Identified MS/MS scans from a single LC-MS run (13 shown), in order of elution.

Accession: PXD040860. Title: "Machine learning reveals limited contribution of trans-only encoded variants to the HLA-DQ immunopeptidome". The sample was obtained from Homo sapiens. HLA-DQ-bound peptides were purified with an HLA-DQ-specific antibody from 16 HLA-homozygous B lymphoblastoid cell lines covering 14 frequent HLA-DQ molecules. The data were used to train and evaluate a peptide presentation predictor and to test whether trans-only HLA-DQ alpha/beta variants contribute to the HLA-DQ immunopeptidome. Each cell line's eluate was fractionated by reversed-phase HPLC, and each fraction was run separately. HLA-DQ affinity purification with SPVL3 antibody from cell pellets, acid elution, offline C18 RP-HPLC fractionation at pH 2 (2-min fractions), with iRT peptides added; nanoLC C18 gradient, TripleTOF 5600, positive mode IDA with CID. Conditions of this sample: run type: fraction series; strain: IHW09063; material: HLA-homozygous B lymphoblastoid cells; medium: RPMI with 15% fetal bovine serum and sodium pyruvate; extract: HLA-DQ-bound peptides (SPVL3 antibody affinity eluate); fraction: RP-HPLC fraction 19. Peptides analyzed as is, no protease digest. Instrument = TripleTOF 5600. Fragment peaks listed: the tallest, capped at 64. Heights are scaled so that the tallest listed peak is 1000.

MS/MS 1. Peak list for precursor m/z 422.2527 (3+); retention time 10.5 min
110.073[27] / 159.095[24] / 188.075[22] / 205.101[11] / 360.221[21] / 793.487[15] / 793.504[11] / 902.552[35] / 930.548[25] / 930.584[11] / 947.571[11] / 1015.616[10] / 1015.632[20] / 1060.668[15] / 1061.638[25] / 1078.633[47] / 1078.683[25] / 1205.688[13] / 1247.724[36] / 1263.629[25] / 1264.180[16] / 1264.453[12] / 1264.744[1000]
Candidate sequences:
1. RVLRERHLW | 90%
Precursor mass error: +4.0 ppm
Intensity explained: 76%
Measured neutral mass: 1263.736 Da
Residues whose order the peaks leave open: R1-H7
Assignments: imm(H) (110.073) | y1 (205.101) | b6-NH3 (793.487) | b7-NH3 (930.548) | b7 (947.571) | b8 (1060.668) | precursor (1264.744)

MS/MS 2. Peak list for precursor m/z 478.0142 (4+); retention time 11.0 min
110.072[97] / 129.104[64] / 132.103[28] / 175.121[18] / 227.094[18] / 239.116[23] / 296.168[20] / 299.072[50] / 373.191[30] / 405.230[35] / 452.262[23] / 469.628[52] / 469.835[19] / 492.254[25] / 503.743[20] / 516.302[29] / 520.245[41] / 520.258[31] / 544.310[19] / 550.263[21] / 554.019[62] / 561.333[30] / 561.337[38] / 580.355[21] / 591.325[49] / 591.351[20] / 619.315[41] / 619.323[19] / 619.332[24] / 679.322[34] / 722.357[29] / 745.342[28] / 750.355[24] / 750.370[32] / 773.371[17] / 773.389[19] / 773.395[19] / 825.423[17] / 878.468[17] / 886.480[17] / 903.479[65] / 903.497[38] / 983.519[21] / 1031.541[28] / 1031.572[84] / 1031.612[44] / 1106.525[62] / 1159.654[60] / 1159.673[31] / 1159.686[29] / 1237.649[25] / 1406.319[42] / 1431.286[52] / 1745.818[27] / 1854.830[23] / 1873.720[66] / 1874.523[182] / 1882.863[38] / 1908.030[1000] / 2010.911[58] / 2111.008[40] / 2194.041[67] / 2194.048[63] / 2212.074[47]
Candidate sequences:
1. TDRFVMKKLNDRVMR | 99%
Precursor mass error: +4.8 ppm
Intensity explained: 17%
Measured neutral mass: 1908.028 Da
Residues whose order the peaks leave open: T1-R3, L9-D11, V13-M14
Assignments: y1 (175.121) | b3 (373.191) | y3 (405.230) | y7^2+ (452.262) | a4 (492.254) | y8^2+ (516.302) | b4 (520.245) | y4-NH3 (544.310) | y4 (561.333) | y9^2+ (580.355) | a5 (591.325) | b5 (619.323) | b6 (750.355) | y6-NH3 (773.371) | b7 (878.468) | y7-NH3 (886.480) | y7 (903.479) | y8 (1031.572) | y9 (1159.673)

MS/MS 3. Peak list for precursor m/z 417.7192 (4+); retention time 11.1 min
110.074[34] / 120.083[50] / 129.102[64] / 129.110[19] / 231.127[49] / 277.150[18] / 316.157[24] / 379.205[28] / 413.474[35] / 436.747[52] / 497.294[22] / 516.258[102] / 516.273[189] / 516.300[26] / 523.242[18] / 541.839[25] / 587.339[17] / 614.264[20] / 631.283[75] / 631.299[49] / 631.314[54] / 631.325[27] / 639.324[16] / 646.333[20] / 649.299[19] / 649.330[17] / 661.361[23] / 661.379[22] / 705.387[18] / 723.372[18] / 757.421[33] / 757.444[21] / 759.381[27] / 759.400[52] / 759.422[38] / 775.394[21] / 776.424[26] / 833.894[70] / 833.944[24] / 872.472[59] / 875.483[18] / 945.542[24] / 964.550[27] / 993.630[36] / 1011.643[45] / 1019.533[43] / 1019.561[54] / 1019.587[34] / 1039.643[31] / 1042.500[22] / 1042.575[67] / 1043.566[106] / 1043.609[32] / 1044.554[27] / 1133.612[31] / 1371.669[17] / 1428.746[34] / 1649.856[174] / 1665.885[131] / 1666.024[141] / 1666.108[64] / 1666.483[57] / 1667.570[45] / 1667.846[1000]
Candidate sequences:
1. [Gln->pyro-Glu]-QKHGTNFLKDHRFG | 99%
Precursor mass error: +8.9 ppm
Intensity explained: 46%
Measured neutral mass: 1666.848 Da
Residues whose order the peaks leave open: Q1-K2, G4-T5, F13-G14
Assignments: imm(H) (110.074) | imm(F) (120.083) | y5^2+ (316.157) | y3 (379.205) | precursor-NH3^4+ (413.474) | y7^2+ (436.747) | y4 (516.273) | y5-NH3 (614.264) | y5 (631.299) | y11^2+ (646.333) | b6 (649.299) | b12^2+ (723.372) | y6 (759.381) | y7 (872.472) | y8 (1019.533) | y9 (1133.612) | y12 (1428.746) | precursor (1667.846)

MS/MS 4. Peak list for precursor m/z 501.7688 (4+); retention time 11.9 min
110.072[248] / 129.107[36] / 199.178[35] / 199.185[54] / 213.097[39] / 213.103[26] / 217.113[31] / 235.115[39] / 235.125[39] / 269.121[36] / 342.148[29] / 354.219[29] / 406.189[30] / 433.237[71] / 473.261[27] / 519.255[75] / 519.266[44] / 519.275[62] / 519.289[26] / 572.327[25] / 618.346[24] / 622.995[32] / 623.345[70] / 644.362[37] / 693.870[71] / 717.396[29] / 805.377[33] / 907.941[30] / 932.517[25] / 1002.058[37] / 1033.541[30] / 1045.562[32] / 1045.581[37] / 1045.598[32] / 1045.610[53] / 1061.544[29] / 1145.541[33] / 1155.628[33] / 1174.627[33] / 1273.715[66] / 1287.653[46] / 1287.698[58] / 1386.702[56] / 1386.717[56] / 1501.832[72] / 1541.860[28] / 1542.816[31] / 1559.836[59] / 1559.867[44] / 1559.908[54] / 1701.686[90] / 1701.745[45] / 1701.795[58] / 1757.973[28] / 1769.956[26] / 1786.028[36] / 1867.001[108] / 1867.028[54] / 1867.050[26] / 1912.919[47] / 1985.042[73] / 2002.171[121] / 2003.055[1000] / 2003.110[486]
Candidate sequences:
1. HPGNLVIKQRFSGIDEHG | 99%
Precursor mass error: +6.2 ppm
Intensity explained: 22%
Measured neutral mass: 2003.046 Da
Residues whose order the peaks leave open: G3-N4, I7-K8, Q9-R10, F11-D15, H17-G18
Assignments: imm(H) (110.072) | y2 (213.097) | b2-H2O (217.113) | b2 (235.115) | internal PGN (269.121) | y3 (342.148) | b4 (406.189) | b5 (519.266) | internal QRFS (519.275) | b10^2+ (572.327) | b6 (618.346) | y17^3+ (622.995) | y12^2+ (693.870) | y10 (1145.541) | b11-NH3 (1273.715) | y12 (1386.717) | y16 (1769.956) | y17 (1867.001)

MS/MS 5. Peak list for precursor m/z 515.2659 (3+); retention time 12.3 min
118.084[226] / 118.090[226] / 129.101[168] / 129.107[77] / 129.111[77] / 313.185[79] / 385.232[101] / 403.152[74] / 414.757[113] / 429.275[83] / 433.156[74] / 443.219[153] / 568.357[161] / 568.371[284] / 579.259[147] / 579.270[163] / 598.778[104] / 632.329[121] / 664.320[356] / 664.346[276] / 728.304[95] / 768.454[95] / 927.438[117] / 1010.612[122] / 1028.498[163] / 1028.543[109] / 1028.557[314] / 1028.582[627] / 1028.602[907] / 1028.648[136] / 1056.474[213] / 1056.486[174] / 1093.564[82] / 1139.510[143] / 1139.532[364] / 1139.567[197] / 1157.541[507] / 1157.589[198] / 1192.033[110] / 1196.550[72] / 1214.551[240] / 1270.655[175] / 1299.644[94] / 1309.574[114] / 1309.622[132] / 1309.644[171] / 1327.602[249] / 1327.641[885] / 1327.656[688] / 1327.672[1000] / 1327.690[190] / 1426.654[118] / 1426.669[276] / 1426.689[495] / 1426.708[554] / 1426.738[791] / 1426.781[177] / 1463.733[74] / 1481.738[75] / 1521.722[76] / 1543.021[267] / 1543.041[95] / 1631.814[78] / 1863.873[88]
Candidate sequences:
1. AKM[Oxidation]LGHSADETIGVV | 90%
Precursor mass error: +3.0 ppm
Intensity explained: 24%
Measured neutral mass: 1542.776 Da
Residues whose order the peaks leave open: A1-D9, I12-G13
Assignments: y1 (118.084) | internal SADE (403.152) | b11^2+ (579.270) | b13^2+ (664.320) | b9 (927.438) | a10 (1028.498) | b10 (1056.474) | b11-H2O (1139.510) | b11 (1157.541) | a13 (1299.644) | b13-H2O (1309.622) | b13 (1327.641) | b14 (1426.708)

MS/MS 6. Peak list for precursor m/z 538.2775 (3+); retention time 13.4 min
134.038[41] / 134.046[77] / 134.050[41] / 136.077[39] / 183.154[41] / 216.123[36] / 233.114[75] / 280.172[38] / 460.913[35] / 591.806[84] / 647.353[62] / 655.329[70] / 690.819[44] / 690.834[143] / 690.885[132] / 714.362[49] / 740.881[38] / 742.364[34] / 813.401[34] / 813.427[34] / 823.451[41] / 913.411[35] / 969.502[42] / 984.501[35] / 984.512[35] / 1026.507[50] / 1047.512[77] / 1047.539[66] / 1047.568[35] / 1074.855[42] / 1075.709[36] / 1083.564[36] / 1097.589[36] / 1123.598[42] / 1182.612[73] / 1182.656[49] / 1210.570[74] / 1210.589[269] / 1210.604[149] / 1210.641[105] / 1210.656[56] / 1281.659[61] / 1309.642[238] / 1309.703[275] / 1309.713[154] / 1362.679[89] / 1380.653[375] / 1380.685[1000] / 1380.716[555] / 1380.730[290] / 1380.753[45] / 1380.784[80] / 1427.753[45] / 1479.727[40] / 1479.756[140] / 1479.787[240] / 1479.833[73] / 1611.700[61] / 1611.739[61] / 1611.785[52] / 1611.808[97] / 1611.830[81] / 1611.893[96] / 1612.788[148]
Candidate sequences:
1. SPLNGVHDRAYVAVD | 90%
Precursor mass error: +6.3 ppm
Intensity explained: 29%
Measured neutral mass: 1611.811 Da
Residues whose order the peaks leave open: S1-A10
Assignments: y1 (134.046) | imm(Y) (136.077) | y2 (233.114) | b3-H2O (280.172) | b12^2+ (655.329) | b13^2+ (690.834) | b10 (1047.539) | b11 (1210.589) | a12 (1281.659) | b12 (1309.642) | b13-H2O (1362.679) | b13 (1380.716) | b14 (1479.756) | precursor (1612.788)

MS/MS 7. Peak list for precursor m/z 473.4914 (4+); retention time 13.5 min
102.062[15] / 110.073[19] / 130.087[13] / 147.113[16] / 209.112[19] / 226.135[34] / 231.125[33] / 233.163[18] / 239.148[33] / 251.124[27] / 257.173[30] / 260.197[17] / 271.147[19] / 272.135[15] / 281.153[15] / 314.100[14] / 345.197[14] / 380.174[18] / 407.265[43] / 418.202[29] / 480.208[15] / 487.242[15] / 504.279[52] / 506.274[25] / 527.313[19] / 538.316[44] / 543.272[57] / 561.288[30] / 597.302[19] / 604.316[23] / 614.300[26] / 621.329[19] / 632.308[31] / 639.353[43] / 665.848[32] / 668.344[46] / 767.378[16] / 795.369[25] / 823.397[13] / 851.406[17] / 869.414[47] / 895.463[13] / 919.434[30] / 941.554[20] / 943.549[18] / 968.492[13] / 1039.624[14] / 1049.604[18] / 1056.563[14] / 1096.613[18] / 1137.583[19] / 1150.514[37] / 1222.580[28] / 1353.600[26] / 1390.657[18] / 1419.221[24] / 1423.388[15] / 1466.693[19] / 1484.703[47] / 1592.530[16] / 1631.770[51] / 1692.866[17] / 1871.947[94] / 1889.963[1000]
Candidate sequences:
1. [Gln->pyro-Glu]-QSPKHAYVKDDTMFLK | 99%
Precursor mass error: +1.0 ppm
Intensity explained: 31%
Measured neutral mass: 1889.936 Da
Residues whose order the peaks leave open: Q1-S2, P3-H5, V8-K9
Assignments: imm(H) (110.073) | y1-NH3 (130.087) | y1 (147.113) | y2 (260.197) | b5-H2O^2+ (272.135) | b5^2+ (281.153) | y3 (407.265) | b11^3+ (418.202) | y4 (538.316) | b5-H2O (543.272) | b5 (561.288) | a6 (604.316) | b6-H2O (614.300) | y5-H2O (621.329) | b6 (632.308) | y5 (639.353) | y11^2+ (665.848) | b12-H2O^2+ (668.344) | a7 (767.378) | b7 (795.369) | y7-H2O (851.406) | y7 (869.414) | y9 (1096.613) | b10 (1137.583) | b12 (1353.600) | b13-H2O (1466.693) | b13 (1484.703) | b14 (1631.770) | y14 (1692.866)

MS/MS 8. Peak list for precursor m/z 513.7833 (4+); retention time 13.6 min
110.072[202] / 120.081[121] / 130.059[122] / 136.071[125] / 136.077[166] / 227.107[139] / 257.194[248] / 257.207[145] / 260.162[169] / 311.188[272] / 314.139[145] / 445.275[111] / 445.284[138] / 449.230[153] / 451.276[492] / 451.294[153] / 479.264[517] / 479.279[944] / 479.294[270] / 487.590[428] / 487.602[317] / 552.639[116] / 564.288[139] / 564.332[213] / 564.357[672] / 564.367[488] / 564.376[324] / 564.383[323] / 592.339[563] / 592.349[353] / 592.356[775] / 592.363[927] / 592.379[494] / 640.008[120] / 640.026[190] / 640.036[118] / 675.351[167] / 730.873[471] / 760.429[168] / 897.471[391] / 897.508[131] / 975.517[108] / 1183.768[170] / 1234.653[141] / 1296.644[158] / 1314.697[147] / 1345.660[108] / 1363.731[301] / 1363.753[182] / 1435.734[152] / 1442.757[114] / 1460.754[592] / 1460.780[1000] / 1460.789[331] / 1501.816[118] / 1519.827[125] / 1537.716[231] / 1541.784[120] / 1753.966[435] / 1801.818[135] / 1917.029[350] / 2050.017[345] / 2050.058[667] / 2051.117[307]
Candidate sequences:
1. GPRPALPESLHHSLDGKLQ | 99%
Precursor mass error: +6.3 ppm
Intensity explained: 35%
Measured neutral mass: 2051.104 Da
Residues whose order the peaks leave open: G1-R3, P4-A5, S9-H11, S13-D15, G16-K17, L18-Q19
Assignments: imm(H) (110.072) | y2 (260.162) | b3 (311.188) | internal PES (314.139) | y4 (445.275) | y8^2+ (449.230) | a5 (451.276) | b5 (479.279) | y13^3+ (487.590) | internal PESLH (564.288) | a6 (564.367) | b6 (592.356) | y13^2+ (730.873) | y7 (760.429) | y8 (897.471) | y11 (1234.653) | y12-H2O (1345.660) | y12 (1363.731) | y13-H2O (1442.757) | y13 (1460.754)

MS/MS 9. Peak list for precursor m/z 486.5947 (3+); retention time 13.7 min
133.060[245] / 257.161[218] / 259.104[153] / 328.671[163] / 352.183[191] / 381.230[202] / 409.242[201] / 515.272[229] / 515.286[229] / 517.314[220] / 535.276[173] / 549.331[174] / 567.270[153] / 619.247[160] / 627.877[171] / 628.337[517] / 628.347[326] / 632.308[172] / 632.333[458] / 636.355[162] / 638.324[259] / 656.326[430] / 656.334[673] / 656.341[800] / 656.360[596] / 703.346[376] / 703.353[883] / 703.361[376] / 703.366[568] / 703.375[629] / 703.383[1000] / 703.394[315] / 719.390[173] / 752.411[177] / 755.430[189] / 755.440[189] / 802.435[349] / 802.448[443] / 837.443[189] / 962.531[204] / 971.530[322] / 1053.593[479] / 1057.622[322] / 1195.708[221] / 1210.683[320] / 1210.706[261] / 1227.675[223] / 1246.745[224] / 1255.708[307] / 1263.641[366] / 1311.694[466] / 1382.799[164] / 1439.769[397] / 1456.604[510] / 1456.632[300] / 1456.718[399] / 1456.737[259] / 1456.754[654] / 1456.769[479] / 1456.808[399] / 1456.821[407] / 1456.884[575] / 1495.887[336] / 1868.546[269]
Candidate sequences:
1. ERIQEVADELQK | 90%
Precursor mass error: +6.9 ppm
Intensity explained: 22%
Measured neutral mass: 1456.762 Da
Residues whose order the peaks leave open: E1-E5, E9-Q11
Assignments: y2-H2O (257.161) | b5^2+ (328.671) | y6^2+ (352.183) | b3-H2O (381.230) | y4 (517.314) | a5 (628.347) | y5 (632.333) | b5-H2O (638.324) | b5 (656.334) | y11-NH3^2+ (656.341) | y6 (703.361) | b6 (755.430) | y7 (802.435) | b11 (1311.694)

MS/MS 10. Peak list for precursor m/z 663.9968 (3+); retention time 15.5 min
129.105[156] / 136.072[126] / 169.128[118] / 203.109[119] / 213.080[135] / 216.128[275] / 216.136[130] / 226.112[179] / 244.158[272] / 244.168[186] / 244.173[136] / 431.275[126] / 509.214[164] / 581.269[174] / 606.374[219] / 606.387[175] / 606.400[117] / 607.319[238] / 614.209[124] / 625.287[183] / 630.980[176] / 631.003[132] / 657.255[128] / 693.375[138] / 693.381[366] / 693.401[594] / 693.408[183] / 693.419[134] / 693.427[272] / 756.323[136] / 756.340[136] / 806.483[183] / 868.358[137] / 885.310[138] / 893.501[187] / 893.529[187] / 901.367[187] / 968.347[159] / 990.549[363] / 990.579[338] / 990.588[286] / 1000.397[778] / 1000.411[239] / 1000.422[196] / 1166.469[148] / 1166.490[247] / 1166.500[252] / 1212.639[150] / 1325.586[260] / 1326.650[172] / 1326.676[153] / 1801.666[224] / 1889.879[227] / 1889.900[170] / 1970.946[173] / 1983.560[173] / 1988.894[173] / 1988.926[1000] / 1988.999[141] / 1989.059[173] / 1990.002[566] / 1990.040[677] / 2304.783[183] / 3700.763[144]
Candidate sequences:
1. VPQENGMEDPSISFSKPK | 90%
Precursor mass error: +8.6 ppm
Intensity explained: 20%
Measured neutral mass: 1988.969 Da
Residues whose order the peaks leave open: P2-G6, E8-D9, F14-K16, P17-K18
Assignments: y1-H2O (129.105) | y2 (244.168) | y5 (606.374) | b6 (625.287) | y17^3+ (630.980) | y6 (693.401) | b7 (756.340) | y7 (806.483) | b8-NH3 (868.358) | y8 (893.501) | y9 (990.549) | b9 (1000.411) | b11-H2O (1166.469)

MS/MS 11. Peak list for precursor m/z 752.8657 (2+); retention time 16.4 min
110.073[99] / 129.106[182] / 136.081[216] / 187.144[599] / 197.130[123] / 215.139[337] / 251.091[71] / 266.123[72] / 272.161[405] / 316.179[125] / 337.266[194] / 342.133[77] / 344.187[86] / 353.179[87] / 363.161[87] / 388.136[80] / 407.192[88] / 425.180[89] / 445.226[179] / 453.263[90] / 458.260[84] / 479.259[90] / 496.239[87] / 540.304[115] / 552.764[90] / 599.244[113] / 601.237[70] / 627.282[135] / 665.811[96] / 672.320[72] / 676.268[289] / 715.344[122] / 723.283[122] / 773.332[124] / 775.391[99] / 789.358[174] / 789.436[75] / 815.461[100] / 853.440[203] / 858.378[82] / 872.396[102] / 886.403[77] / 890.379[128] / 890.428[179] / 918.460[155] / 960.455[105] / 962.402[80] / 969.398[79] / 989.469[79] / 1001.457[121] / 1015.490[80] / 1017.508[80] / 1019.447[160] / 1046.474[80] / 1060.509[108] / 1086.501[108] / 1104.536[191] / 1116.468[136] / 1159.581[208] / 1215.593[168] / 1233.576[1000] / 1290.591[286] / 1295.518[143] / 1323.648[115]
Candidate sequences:
1. TITEIKECADEPVG | 99%
Precursor mass error: +2.8 ppm
Intensity explained: 47%
Measured neutral mass: 1503.717 Da
Residues whose order the peaks leave open: T1-I2, I5-E7
Assignments: a2 (187.144) | b2-H2O (197.130) | b2 (215.139) | y3 (272.161) | b3 (316.179) | internal DEP (342.133) | internal ITE (344.187) | b4 (445.226) | b5-H2O (540.304) | b10^2+ (552.764) | b12^2+ (665.811) | b13^2+ (715.344) | b7 (815.461) | b8 (918.460) | b9 (989.469) | y10 (1060.509) | b10-H2O (1086.501) | b10 (1104.536) | b11-H2O (1215.593) | b11 (1233.576) | y12 (1290.591)

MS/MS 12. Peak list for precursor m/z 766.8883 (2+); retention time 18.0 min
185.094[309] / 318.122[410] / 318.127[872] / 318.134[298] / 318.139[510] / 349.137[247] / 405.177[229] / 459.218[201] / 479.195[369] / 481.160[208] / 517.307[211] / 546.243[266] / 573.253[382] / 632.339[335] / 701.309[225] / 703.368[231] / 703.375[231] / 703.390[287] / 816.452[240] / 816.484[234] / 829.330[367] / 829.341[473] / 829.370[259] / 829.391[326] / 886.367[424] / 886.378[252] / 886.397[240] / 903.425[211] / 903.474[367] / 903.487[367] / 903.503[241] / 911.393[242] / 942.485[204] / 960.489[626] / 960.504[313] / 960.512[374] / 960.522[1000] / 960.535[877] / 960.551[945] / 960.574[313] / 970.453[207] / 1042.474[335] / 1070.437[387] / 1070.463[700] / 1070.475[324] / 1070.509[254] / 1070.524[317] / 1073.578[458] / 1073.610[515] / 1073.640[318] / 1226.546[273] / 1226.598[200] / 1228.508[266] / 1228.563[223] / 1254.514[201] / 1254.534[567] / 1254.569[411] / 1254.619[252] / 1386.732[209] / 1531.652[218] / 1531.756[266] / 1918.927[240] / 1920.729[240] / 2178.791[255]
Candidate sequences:
1. SDEQLGSIADRTIQ | 90%
Precursor mass error: +9.3 ppm
Intensity explained: 14%
Measured neutral mass: 1531.762 Da
Residues whose order the peaks leave open: S1-Q4, R11-I13
Assignments: y4 (517.307) | b5 (573.253) | y5 (632.339) | y6 (703.375) | y7 (816.452) | y8 (903.487) | y9-H2O (942.485) | y9 (960.512) | y10 (1073.610) | b13 (1386.732)

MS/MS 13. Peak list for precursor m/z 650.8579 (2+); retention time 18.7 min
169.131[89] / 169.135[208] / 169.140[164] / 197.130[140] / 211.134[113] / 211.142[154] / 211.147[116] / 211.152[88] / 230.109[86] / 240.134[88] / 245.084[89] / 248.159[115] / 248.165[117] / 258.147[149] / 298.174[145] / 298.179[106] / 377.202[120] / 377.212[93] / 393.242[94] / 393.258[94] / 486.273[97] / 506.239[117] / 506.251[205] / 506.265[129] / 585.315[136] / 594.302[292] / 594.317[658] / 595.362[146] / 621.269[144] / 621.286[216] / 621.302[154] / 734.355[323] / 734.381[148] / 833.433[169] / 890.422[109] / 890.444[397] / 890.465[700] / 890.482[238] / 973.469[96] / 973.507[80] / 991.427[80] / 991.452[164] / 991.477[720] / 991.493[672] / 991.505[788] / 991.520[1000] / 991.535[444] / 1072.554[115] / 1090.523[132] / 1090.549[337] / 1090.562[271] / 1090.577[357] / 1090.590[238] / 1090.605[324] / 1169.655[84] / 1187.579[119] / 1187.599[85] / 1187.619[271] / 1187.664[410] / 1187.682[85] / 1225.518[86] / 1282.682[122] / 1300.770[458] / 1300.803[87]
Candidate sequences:
1. IPVTGVLDEETK | 99%
Precursor mass error: +7.0 ppm
Intensity explained: 30%
Measured neutral mass: 1299.701 Da
Residues whose order the peaks leave open: T11-K12
Assignments: b2 (211.142) | internal VTG-H2O (240.134) | y2 (248.159) | internal VTG (258.147) | internal PVT (298.174) | y3 (377.202) | b4-H2O (393.242) | y4 (506.251) | y11-H2O^2+ (585.315) | y11^2+ (594.317) | y5 (621.269) | y6 (734.355) | y7 (833.433) | y8 (890.444) | y9-H2O (973.469) | y9 (991.493) | y10-H2O (1072.554) | y10 (1090.562) | y11 (1187.619)